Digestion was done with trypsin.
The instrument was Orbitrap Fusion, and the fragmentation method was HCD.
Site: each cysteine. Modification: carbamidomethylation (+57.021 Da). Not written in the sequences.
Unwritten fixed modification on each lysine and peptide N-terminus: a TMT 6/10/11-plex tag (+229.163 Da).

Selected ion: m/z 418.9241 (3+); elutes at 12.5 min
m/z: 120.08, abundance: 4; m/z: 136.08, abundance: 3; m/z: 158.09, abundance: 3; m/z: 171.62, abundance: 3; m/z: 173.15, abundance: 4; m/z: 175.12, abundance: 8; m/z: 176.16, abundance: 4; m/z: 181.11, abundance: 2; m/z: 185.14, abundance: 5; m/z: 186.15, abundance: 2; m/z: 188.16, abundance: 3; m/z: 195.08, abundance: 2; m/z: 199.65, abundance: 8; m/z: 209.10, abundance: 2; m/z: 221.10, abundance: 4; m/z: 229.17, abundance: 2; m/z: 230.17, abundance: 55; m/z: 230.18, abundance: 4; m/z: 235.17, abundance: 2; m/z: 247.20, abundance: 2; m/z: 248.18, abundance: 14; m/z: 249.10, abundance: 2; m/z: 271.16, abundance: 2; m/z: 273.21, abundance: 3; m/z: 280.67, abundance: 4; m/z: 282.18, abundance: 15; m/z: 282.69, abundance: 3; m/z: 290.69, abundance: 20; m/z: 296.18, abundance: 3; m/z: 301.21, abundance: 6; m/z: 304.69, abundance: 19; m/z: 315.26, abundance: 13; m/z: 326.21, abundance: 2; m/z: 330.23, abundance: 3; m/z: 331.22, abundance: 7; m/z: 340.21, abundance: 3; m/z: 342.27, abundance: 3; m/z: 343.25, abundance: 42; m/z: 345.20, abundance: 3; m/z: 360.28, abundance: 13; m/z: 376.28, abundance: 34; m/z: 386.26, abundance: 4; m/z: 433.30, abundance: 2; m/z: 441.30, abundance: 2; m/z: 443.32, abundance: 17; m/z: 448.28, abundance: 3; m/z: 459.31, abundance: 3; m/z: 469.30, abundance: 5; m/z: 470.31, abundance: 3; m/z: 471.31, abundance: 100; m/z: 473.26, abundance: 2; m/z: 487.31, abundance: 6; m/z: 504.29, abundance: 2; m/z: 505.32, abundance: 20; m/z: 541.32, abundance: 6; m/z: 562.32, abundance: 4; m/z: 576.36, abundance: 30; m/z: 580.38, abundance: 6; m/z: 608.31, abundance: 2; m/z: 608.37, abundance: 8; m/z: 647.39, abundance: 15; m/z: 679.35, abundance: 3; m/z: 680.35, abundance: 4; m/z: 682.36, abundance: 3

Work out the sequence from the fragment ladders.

The 3+ precursor at m/z 418.9241 corresponds to a neutral mass of 1253.750 Da.

y ions, from the C-terminus, starting at water plus a proton (19.018):
y1 376.28: +357.26 = K(+229.16)
y2 505.32: +129.04 = E
y3 576.36: +71.04 = A
y4 647.39: +71.03 = A
From the final y ion to the full peptide (MH+): 607.37 = a gap that this step does not resolve

b series, read from the N-terminus, starting from a proton (1.007):
b1 343.25: +342.24 = L/I with the terminal +229.16
b2 471.31: +128.06 = Q
b3 608.37: +137.06 = H

Peptide: LQHAAEK | calculated mass: 1253.750 Da. The mass differences alone cannot distinguish L from I.

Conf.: high, 99%
Interpreted peaks:
  181.11 internal-HA-CO
  209.10 internal-HA
  230.17 cleaved tag
  296.18 b3-NH3++
  304.69 b3++
  315.26 a1
  340.21 b4++
  343.25 b1
  376.28 y1
  443.32 a2
  471.31 b2
  487.31 y2-H2O
  505.32 y2
  576.36 y3
  580.38 a3
  608.37 b3
  647.39 y4